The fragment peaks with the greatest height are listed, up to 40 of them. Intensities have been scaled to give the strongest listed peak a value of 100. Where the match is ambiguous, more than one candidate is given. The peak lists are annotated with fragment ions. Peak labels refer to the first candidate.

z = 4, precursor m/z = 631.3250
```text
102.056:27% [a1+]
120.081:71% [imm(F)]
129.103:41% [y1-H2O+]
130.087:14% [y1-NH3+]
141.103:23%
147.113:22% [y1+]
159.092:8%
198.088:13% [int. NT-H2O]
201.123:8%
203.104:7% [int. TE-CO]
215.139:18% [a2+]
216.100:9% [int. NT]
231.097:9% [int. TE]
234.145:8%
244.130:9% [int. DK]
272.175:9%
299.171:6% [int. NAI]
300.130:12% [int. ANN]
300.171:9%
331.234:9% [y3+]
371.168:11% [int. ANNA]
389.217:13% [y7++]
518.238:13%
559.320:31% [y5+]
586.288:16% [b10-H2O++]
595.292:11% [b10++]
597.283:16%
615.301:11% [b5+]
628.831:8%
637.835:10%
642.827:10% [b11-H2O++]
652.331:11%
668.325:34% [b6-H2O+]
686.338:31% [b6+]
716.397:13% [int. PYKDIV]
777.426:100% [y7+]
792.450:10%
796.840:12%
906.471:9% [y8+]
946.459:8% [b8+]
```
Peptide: ELDKEAPYKDIVNTEFANNAIK
Confidence: 90%
PTMs: none
Chemical formula: C112H176N28O38
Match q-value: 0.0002
Neutral mass: 2521.271 Da
Stretches of unproven order: E1-E5, P7-Y8, K9-D10, I11-T14, F16-A17, A20-I21

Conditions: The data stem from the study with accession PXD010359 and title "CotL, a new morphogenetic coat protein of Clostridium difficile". The sample was taken from Clostridioides difficile 630. Conditions of this sample: strain: 630; material: spores; extract: total spore proteins, urea 8 M. Cleaved with trypsin. Data were collected with HCD fragmentation on Q Exactive HF.